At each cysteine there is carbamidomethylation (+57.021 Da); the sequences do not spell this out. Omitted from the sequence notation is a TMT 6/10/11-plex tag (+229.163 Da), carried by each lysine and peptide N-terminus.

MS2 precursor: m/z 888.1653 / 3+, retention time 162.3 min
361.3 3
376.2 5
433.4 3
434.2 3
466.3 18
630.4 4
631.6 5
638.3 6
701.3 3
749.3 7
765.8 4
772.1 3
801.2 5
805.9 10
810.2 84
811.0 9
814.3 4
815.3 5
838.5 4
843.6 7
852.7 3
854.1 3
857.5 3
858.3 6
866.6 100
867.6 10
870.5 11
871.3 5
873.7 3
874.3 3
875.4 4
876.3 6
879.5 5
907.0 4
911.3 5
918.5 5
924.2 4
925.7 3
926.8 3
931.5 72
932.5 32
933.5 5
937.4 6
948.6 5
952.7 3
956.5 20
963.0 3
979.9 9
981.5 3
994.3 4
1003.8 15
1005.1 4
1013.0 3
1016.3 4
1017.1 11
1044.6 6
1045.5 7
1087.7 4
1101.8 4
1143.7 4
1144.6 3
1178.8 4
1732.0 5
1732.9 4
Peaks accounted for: 361.3 b1 | 376.2 y1 | 466.3 y6++ | 630.4 a4 | 638.3 y3 | 810.2 b13++ | 857.5 b14-H2O++ | 866.6 b14++ | 918.5 b6 | 931.5 y6 | 932.5 y6 isotope | 1013.0 b17++ | 1732.0 b14 | 1732.9 b14 isotope
Top hit: MPSLFISGLSDQLIPPVMMK, almost certain, 99%
Modifications: only the fixed ones
Molecular formula: C116[13C]8H206N24[15N]2O31S3
Matched intensity: 56%
Bond coverage: 6 of 19
Source protein: Protein ABHD13 (ABHD13, Q7L211)
Observed mass: 2661.474 Da

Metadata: Derived from Homo sapiens. Recorded for this sample: fraction: 17. Enzyme: trypsin. For these measurements the instrument was Orbitrap Fusion Lumos and fragmentation was done by CID. Fragment masses are of low resolution, good to about 0.5 m/z.